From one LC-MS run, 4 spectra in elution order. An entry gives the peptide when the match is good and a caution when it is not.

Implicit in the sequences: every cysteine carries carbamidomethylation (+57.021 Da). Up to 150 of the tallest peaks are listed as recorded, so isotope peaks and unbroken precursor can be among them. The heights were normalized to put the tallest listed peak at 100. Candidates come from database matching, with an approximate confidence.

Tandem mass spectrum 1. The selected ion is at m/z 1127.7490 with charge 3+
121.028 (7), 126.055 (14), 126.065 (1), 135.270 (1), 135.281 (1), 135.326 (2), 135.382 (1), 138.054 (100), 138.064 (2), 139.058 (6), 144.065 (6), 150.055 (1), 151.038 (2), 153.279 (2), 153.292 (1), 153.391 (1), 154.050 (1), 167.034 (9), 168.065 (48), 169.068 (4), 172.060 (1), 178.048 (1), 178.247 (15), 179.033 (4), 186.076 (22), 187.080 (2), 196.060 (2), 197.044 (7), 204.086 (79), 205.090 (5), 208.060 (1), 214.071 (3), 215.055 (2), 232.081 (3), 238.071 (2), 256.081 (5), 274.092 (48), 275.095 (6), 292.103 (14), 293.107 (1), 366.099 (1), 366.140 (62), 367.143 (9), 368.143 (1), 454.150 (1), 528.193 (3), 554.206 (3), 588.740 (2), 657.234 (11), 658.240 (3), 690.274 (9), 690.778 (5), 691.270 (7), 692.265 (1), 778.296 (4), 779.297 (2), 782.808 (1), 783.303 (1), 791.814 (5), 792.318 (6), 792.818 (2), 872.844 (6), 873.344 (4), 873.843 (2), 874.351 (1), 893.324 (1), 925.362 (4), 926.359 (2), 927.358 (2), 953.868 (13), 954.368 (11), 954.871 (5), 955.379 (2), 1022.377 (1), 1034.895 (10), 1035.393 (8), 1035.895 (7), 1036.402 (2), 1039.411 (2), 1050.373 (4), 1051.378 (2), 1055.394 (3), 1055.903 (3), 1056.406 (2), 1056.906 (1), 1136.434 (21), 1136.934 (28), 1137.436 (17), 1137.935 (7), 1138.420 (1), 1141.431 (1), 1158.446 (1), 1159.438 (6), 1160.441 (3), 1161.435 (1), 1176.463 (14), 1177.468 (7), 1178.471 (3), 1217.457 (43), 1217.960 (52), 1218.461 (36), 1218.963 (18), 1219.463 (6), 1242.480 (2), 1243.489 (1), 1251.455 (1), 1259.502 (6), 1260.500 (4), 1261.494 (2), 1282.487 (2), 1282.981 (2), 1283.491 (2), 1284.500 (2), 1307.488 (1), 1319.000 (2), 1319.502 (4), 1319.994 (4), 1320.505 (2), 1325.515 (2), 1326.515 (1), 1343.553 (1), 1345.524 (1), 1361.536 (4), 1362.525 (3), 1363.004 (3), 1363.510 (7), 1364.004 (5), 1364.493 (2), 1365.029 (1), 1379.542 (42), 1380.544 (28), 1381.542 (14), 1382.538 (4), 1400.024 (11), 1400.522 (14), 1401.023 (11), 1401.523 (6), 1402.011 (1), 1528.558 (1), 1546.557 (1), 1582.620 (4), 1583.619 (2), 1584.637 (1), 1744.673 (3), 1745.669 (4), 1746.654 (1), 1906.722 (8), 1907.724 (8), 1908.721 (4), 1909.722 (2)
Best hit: HN(HexNAc4Hex5NeuAc2)FSHCCSK
Estimated probability: 90%
Explained peaks: HexNAc fragment oxonium at 138.054, HexNAc fragment oxonium M+1 at 139.058, HexNAc fragment oxonium at 144.065, HexNAc-2H2O oxonium at 168.065, HexNAc-2H2O oxonium M+1 at 169.068, HexNAc-H2O oxonium at 186.076, HexNAc-H2O oxonium M+1 at 187.080, HexNAc oxonium at 204.086, HexNAc oxonium M+1 at 205.090, NeuAc-H2O oxonium at 274.092, NeuAc-H2O oxonium M+1 at 275.095, NeuAc oxonium at 292.103, NeuAc oxonium M+1 at 293.107, HexHexNAc oxonium at 366.140, HexHexNAc oxonium M+1 at 367.143, HexHexNAc oxonium M+2 at 368.143, Hex2HexNAc oxonium at 528.193, y_4 at 554.206, Y0^2 at 588.740, HexHexNAcNeuAc oxonium at 657.234, HexHexNAcNeuAc oxonium M+1 at 658.240, Y1^2 at 690.274, Y1^2 M+1 at 690.778, y_6 at 778.296, y_6 M+1 at 779.297, Y2^2 at 791.814, Y2^2 M+1 at 792.318, Y2^2 M+2 at 792.818, Y3^2 at 872.844, Y3^2 M+1 at 873.344, Y3^2 M+2 at 873.843, Y3^2 M+3 at 874.351, y_7 at 925.362, y_7 M+1 at 926.359, y_7 M+2 at 927.358, Y4^2 at 953.868, Y4^2 M+1 at 954.368, Y4^2 M+2 at 954.871, Y4^2 M+3 at 955.379, y_8-NH3 at 1022.377, Y5^2 at 1034.895, Y5^2 M+1 at 1035.393, Y5^2 M+2 at 1035.895, Y5^2 M+3 at 1036.402, y_8 at 1039.411, Y0 at 1176.463, Y0 M+1 at 1177.468, Y0 M+2 at 1178.471, Y1 at 1379.542, Y1 M+1 at 1380.544, Y1 M+2 at 1381.542, Y1 M+3 at 1382.538, Y2 at 1582.620, Y2 M+1 at 1583.619, Y3 at 1744.673, Y3 M+1 at 1745.669, Y4 at 1906.722, Y4 M+1 at 1907.724, Y4 M+2 at 1908.721, Y4 M+3 at 1909.722

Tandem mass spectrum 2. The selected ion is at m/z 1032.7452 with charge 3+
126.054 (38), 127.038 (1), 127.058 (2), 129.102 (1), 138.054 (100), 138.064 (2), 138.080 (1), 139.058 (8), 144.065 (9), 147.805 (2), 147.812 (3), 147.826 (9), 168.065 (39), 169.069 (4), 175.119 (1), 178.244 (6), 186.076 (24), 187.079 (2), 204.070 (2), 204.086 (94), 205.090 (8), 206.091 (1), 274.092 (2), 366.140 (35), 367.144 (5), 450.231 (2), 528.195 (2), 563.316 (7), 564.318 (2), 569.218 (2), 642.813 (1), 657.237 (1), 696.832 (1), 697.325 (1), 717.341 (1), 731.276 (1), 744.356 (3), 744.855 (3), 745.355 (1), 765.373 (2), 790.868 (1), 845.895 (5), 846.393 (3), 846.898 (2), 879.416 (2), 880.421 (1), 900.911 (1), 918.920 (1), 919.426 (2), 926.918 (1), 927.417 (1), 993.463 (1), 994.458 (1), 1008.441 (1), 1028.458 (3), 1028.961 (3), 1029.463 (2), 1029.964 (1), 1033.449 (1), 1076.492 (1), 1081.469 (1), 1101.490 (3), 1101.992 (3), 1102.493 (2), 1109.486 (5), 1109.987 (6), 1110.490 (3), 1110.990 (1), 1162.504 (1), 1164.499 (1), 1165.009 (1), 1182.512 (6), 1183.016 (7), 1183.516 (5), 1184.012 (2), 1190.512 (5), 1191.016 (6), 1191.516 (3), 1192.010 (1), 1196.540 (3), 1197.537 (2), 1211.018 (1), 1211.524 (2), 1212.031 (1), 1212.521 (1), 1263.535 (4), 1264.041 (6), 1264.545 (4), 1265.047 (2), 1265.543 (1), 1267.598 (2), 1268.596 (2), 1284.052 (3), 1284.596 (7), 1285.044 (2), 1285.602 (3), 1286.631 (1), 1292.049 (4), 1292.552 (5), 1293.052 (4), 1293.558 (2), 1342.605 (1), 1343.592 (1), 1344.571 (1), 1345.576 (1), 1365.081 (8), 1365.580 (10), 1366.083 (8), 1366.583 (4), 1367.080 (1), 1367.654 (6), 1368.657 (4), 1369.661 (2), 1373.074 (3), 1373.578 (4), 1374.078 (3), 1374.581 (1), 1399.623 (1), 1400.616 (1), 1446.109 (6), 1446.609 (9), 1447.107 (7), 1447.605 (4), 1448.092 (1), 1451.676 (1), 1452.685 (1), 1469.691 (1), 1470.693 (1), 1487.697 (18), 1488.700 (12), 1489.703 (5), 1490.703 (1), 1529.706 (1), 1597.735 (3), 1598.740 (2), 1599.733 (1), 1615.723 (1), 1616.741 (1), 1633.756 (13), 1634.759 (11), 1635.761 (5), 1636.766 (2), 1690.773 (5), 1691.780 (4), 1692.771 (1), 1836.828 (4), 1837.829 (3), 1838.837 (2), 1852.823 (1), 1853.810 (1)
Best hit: NNSDISSTR with an N-glycan of about 2102 Da, composition not settled, taking the precursor as the M+1 isotope peak
Estimated probability: 90%
Explained peaks: HexNAc fragment oxonium at 138.054, HexNAc fragment oxonium M+1 at 139.058, HexNAc fragment oxonium at 144.065, HexNAc-2H2O oxonium at 168.065, HexNAc-2H2O oxonium M+1 at 169.069, y_1 at 175.119, HexNAc-H2O oxonium at 186.076, HexNAc-H2O oxonium M+1 at 187.079, HexNAc oxonium at 204.086, HexNAc oxonium M+1 at 205.090, HexNAc oxonium M+2 at 206.091, HexHexNAc oxonium at 366.140, HexHexNAc oxonium M+1 at 367.144, y_4 at 450.231, Hex2HexNAc oxonium at 528.195, y_5 at 563.316, y_5 M+1 at 564.318, y_7 at 765.373, y_8 at 879.416, y_8 M+1 at 880.421, Y0 at 993.463, Y0 M+1 at 994.458, Y1 at 1196.540, Y1 M+1 at 1197.537, Y1+Fuc at 1342.605, Y2 at 1399.623, Y2 M+1 at 1400.616

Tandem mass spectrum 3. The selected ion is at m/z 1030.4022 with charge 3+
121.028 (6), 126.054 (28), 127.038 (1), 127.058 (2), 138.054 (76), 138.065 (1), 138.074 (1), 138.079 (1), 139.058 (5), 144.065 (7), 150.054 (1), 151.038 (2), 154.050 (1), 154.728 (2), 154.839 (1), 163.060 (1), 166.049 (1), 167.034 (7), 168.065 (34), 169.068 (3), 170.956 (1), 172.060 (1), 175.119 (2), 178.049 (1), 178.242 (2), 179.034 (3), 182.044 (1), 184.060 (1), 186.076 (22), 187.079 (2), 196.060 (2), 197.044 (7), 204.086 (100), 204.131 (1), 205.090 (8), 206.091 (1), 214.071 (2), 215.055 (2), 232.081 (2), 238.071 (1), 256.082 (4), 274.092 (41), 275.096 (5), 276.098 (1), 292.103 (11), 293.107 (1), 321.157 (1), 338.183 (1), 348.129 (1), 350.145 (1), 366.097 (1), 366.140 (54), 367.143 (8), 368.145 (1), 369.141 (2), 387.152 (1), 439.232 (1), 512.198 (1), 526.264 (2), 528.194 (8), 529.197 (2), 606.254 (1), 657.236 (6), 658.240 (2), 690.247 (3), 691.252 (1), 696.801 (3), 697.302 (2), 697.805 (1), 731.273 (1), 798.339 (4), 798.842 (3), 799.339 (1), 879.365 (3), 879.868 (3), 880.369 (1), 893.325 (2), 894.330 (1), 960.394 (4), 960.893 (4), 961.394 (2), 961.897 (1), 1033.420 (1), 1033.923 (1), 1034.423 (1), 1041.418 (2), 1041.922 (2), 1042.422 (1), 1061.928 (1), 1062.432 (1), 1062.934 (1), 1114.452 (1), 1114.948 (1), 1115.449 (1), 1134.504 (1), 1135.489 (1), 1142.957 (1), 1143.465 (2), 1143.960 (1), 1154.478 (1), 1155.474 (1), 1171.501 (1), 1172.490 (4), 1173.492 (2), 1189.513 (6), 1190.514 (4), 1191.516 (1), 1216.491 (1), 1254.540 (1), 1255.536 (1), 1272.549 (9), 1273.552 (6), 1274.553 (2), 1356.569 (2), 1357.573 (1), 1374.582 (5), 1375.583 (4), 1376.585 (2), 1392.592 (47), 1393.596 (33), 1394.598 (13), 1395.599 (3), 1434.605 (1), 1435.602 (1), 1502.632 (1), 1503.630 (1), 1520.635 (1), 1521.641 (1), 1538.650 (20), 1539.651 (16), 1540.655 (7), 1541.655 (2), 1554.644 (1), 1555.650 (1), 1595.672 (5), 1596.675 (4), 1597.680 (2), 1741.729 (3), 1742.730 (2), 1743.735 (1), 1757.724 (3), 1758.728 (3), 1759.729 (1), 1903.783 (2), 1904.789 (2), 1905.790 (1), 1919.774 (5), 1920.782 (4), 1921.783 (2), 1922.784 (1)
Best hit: EEQYN(HexNAc4Hex4Fuc1NeuAc1)STYR selected as M+2
Estimated probability: 90%
Explained peaks: HexNAc fragment oxonium at 138.054, HexNAc fragment oxonium at 144.065, HexNAc-2H2O oxonium at 168.065, HexNAc-2H2O oxonium M+1 at 169.068, y_1 at 175.119, HexNAc-H2O oxonium at 186.076, HexNAc-H2O oxonium M+1 at 187.079, HexNAc oxonium at 204.086, HexNAc oxonium M+1 at 205.090, HexNAc oxonium M+2 at 206.091, NeuAc-H2O oxonium at 274.092, NeuAc-H2O oxonium M+1 at 275.096, NeuAc-H2O oxonium M+2 at 276.098, NeuAc oxonium at 292.103, NeuAc oxonium M+1 at 293.107, y_2 at 338.183, HexHexNAc oxonium at 366.140, HexHexNAc oxonium M+1 at 367.143, HexHexNAc oxonium M+2 at 368.145, b_3-H2O at 369.141, b_3 at 387.152, y_4 at 526.264, Hex2HexNAc oxonium at 528.194, Hex2HexNAc oxonium M+1 at 529.197, HexHexNAcNeuAc oxonium at 657.236, HexHexNAcNeuAc oxonium M+1 at 658.240, Y1^2 at 696.801, Y1^2 M+1 at 697.302, Y1^2 M+2 at 697.805, Y2^2 at 798.339, Y2^2 M+1 at 798.842, Y2^2 M+2 at 799.339, Y3^2 at 879.365, Y3^2 M+1 at 879.868, Y3^2 M+2 at 880.369, Y4^2 at 960.394, Y4^2 M+1 at 960.893, Y4^2 M+2 at 961.394, Y4^2 M+3 at 961.897, Y5^2 at 1041.418, Y5^2 M+1 at 1041.922, Y5^2 M+2 at 1042.422, Y0 at 1189.513, Y0 M+1 at 1190.514, Y0 M+2 at 1191.516, Y1 at 1392.592, Y1 M+1 at 1393.596, Y1 M+2 at 1394.598, Y1 M+3 at 1395.599, Y1+Fuc at 1538.650, Y1+Fuc M+1 at 1539.651, Y1+Fuc M+2 at 1540.655, Y1+Fuc M+3 at 1541.655, Y2 at 1595.672, Y2 M+1 at 1596.675, Y2 M+2 at 1597.680, Y2+Fuc at 1741.729, Y2+Fuc M+1 at 1742.730, Y2+Fuc M+2 at 1743.735, Y3 at 1757.724, Y3 M+1 at 1758.728, Y3 M+2 at 1759.729, Y4 at 1919.774, Y4 M+1 at 1920.782, Y4 M+2 at 1921.783, Y4 M+3 at 1922.784

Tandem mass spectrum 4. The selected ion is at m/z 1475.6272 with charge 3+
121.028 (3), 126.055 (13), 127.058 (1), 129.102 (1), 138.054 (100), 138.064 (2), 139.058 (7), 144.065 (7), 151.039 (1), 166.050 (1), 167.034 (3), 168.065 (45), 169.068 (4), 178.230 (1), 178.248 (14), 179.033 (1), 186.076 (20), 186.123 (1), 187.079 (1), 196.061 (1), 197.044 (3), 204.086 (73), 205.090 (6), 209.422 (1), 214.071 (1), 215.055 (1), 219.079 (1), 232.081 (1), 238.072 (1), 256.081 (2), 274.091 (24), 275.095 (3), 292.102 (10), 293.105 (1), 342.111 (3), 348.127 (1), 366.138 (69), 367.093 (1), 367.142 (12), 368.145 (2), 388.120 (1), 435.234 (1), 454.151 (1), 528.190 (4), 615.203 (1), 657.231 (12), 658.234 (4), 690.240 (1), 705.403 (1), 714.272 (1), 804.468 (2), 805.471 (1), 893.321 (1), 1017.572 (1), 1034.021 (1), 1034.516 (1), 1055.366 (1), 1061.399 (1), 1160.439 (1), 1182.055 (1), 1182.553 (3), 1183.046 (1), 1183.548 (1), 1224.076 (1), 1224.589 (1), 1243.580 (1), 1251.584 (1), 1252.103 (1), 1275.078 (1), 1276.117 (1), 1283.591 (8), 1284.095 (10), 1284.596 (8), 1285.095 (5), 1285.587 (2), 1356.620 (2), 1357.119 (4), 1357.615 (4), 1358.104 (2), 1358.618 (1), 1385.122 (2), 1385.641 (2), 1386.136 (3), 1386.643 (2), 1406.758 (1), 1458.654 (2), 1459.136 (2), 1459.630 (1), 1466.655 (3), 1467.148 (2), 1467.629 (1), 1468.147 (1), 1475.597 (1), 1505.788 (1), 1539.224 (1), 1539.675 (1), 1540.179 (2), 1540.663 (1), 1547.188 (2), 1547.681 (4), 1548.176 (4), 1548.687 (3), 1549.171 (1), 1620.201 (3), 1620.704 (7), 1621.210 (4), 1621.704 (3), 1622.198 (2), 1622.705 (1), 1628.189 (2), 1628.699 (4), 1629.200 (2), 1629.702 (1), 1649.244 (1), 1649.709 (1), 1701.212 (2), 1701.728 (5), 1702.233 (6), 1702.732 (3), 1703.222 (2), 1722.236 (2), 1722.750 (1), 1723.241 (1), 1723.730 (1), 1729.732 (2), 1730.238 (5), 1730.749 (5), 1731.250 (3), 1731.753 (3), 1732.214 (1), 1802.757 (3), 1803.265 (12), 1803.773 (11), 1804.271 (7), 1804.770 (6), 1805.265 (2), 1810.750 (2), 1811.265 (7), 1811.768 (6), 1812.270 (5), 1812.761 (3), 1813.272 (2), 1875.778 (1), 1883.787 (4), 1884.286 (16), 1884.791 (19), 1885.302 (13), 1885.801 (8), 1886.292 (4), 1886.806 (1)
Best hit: unidentified

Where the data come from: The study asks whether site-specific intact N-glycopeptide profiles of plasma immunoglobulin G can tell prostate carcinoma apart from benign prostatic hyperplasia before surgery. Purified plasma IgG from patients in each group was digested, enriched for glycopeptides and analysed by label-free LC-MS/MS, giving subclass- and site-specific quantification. Plasma IgG purified, digested by FASP (DTT reduction, IAA alkylation, trypsin), intact N-glycopeptides enriched with HILIC, label-free LC-MS/MS on Orbitrap Fusion Lumos (52 min gradient); pGlyco 2.0 and MaxQuant analysis. Sample conditions: organism: Homo sapiens; material: blood plasma, purified IgG; clinical group: prostate carcinoma; extract: HILIC N-glycopeptide enrichment. The protease used was trypsin. Fragmentation was carried out by HCD, with Orbitrap Fusion Lumos as the instrument.